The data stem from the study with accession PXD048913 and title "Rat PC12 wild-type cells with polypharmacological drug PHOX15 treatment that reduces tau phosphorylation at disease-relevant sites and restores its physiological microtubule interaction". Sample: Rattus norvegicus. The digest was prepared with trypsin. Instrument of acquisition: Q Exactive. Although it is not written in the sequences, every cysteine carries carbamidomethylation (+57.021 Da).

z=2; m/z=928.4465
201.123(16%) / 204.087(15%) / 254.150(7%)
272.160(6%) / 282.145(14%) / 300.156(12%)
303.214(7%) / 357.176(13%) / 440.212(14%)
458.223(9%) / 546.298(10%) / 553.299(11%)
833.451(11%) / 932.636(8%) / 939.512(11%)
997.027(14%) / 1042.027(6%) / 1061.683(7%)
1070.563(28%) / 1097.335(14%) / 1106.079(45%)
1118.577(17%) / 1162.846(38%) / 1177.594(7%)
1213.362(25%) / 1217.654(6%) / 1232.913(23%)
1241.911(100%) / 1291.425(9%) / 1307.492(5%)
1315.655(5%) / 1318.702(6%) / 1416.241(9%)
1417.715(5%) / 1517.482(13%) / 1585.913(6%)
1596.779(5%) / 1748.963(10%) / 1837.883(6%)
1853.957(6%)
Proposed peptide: QMDYTVGEVPISFVDR
P(correct): 90%
Runners-up: none close
Elemental formula: C82H126N20O27S | Calculated monoisotopic mass: 1854.8822 Da | Precursor mass error: -2.0 ppm | Bond coverage: 5 of 15 | Order not shown by the fragments: Q1-M2, D3-Y4, G7-V9, P10-R16
Labelled peaks: 833.451 -> y7+; 1118.577 -> y10+; 1217.654 -> y11+; 1318.702 -> y12+; 1596.779 -> y14+